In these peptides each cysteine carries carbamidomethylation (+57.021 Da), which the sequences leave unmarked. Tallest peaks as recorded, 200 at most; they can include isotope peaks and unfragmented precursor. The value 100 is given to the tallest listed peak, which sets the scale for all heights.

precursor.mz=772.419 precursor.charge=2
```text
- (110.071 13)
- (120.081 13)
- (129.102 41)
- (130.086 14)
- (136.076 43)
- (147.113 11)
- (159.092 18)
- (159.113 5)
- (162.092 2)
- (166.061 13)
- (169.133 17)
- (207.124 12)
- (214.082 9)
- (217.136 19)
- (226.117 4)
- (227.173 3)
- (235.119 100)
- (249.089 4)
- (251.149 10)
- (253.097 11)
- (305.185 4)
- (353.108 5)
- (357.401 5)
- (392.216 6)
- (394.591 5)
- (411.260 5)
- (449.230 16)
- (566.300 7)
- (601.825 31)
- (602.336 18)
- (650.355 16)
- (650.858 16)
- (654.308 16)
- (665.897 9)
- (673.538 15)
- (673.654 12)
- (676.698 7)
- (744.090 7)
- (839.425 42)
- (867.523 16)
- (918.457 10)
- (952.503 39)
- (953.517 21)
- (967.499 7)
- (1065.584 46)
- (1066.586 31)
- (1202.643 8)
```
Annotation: 147.113 y1+ +K | 305.185 y3+ +SA | 392.216 y4+ +S | 449.230 y5+ +G | 839.425 y8+ +NLY | 952.503 y9+ +L | 1065.584 y10+ +L | 1202.643 y11+ +H | 601.825 y11++ | 650.355 y12++ +P | 129.102 y1-H2O+ | 130.086 y1-NH3+ | 217.136 a2+ | 207.124 internal-PH-CO | 227.173 internal-LL | 235.119 internal-PH | 251.149 internal-HL | 110.071 imm H | 136.076 imm Y | 650.858 y12++ M+1 | 1066.586 y10+ M+1
Top hit: IMPHLLNLYGSSAK
Probability: 99%
Calculated mass: 1542.8228 Da
Matched intensity: 67%
Bonds covered: 9 of 13
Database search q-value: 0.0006
Organism: Arabidopsis thaliana
Stretches of unproven order: I1-M2, N7-Y9, S12-A13

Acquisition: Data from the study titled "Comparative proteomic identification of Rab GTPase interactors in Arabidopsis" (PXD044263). The sample analysed here came from Arabidopsis thaliana. Sample details: strain: Col-0; material: roots; treatment: naphthyl acetic acid; dose: 5 µM; time: 3 days after treatment (17 days growth); medium: 0.3x Murashige and Skoog, 1% sucrose, liquid; extract: anti-GFP co-immunoprecipitation of crosslinked microsomes. Proteins were cut into peptides with trypsin. Data were collected on Q Exactive.